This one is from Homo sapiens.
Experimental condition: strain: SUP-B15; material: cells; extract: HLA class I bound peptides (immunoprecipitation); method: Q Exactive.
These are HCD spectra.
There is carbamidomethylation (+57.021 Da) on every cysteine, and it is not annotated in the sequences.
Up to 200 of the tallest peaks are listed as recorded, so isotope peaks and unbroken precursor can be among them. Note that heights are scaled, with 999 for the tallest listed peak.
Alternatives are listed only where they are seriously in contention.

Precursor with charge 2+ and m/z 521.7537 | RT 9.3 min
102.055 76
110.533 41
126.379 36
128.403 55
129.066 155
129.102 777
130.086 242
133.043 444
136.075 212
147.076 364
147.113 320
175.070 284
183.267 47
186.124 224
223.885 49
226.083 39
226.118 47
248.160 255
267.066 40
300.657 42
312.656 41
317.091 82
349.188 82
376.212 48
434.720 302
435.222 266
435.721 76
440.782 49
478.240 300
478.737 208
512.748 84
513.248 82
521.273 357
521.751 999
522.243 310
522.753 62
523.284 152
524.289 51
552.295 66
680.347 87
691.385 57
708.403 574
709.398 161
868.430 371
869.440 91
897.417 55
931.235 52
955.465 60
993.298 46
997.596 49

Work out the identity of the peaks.
521.75 → prec++
129.10 → y1-H2O
708.40 → y6
133.04 → imm. C(cam)
868.43 → y7
147.08 → a2
147.11 → y1
434.72 → y7++
478.24 → y8++
175.07 → b2
435.22 → y7++ 13C
248.16 → y2
130.09 → y1-NH3
186.12 → int. GK
869.44 → y7 13C
512.75 → prec-H2O++
513.25 → prec-H2O++ 13C
317.09 → b3-H2O
435.72 → y7++ 13C2
955.47 → y8

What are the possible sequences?
- SSCGKFQTK	confident

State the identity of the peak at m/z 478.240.
The ion at m/z 478.240 is y8++, corresponding to the last 8 residues (SCGKFQTK), charge 2+.

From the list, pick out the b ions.
b2.

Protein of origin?
ATP-dependent RNA helicase DDX24 (DDX24, Q9GZR7), residues 13 to 21.